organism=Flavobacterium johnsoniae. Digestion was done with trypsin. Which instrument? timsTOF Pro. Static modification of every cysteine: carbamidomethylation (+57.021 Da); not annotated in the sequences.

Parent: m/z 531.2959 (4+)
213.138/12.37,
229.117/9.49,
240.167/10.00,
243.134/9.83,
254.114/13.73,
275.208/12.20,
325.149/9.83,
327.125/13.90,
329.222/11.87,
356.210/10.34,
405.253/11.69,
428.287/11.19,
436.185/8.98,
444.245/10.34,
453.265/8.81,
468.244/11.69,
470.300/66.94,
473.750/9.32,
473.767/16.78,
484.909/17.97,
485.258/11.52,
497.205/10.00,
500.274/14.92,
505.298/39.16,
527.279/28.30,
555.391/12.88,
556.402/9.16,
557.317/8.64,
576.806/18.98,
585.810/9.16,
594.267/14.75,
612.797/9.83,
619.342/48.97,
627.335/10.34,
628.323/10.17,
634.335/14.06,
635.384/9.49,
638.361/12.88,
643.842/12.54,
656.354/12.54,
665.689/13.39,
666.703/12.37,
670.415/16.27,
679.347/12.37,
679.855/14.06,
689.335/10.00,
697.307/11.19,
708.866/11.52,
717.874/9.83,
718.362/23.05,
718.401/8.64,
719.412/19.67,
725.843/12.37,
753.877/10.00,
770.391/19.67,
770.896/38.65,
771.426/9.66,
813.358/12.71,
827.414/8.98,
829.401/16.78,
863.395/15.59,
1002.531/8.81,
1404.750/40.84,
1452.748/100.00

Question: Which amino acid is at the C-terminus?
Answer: It is lysine (K).

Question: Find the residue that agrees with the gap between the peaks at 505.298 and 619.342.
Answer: Gap of 114.044 observed, consistent with residue mass 114.043 for asparagine (N).

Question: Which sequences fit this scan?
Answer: KVEILSPANHSVEVNTEKK
How sure: 99%
Could also be: -

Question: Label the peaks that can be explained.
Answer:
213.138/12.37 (n/a),
229.117/9.49 (internal VE),
240.167/10.00 (n/a),
243.134/9.83 (internal EI),
254.114/13.73 (n/a),
275.208/12.20 (y2+),
325.149/9.83 (n/a),
327.125/13.90 (n/a),
329.222/11.87 (a3+),
356.210/10.34 (n/a),
405.253/11.69 (n/a),
428.287/11.19 (n/a),
436.185/8.98 (n/a),
444.245/10.34 (n/a),
453.265/8.81 (n/a),
468.244/11.69 (n/a),
470.300/66.94 (b4+),
473.750/9.32 (n/a),
473.767/16.78 (y8++),
484.909/17.97 (n/a),
485.258/11.52 (n/a),
497.205/10.00 (n/a),
500.274/14.92 (n/a),
505.298/39.16 (y4+),
527.279/28.30 (n/a),
555.391/12.88 (n/a),
556.402/9.16 (n/a),
557.317/8.64 (n/a),
576.806/18.98 (y10-H2O++),
585.810/9.16 (y10++),
594.267/14.75 (n/a),
612.797/9.83 (n/a),
619.342/48.97 (y5+),
627.335/10.34 (n/a),
628.323/10.17 (n/a),
634.335/14.06 (n/a),
635.384/9.49 (n/a),
638.361/12.88 (b12++),
643.842/12.54 (n/a),
656.354/12.54 (n/a),
665.689/13.39 (n/a),
666.703/12.37 (n/a),
670.415/16.27 (b6+),
679.347/12.37 (n/a),
679.855/14.06 (n/a),
689.335/10.00 (n/a),
697.307/11.19 (n/a),
708.866/11.52 (n/a),
717.874/9.83 (y13-H2O++),
718.362/23.05 (y13-NH3++),
718.401/8.64 (n/a),
719.412/19.67 (n/a),
725.843/12.37 (n/a),
753.877/10.00 (n/a),
770.391/19.67 (y14++),
770.896/38.65 (n/a),
771.426/9.66 (n/a),
813.358/12.71 (n/a),
827.414/8.98 (n/a),
829.401/16.78 (n/a),
863.395/15.59 (n/a),
1002.531/8.81 (n/a),
1404.750/40.84 (b13+),
1452.748/100.00 (y13+)